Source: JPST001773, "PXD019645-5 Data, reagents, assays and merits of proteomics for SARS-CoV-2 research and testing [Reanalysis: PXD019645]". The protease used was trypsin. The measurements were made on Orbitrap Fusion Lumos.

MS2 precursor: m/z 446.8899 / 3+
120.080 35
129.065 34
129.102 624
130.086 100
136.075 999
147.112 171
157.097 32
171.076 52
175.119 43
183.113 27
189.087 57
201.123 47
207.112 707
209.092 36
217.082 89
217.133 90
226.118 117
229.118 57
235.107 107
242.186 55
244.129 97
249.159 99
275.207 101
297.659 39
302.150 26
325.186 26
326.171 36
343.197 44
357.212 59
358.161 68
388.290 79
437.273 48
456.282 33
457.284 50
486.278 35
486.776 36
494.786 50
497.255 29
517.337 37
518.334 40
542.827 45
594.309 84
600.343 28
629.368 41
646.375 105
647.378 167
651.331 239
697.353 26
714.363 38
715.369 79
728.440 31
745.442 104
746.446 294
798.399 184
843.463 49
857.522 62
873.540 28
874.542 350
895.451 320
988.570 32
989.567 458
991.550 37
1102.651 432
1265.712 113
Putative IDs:
* TDVGAPFGPQGHR (confidence 90%)
Monoisotopic mass: 1337.6476 Da | Precursor mass error: +0.2 ppm | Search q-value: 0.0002 | Precursor neutral mass: 1337.648 Da | Residues the ladder does not order: T1-D2, V3-A5, Q10-H12
Fragment annotation:
175.119	y1+
497.255	y4+
594.309	y5+
297.659	y5++
651.331	y6+
326.171	y6++
798.399	y7+
895.451	y8+
217.082	b2+
189.087	a2+
120.080	Imm-F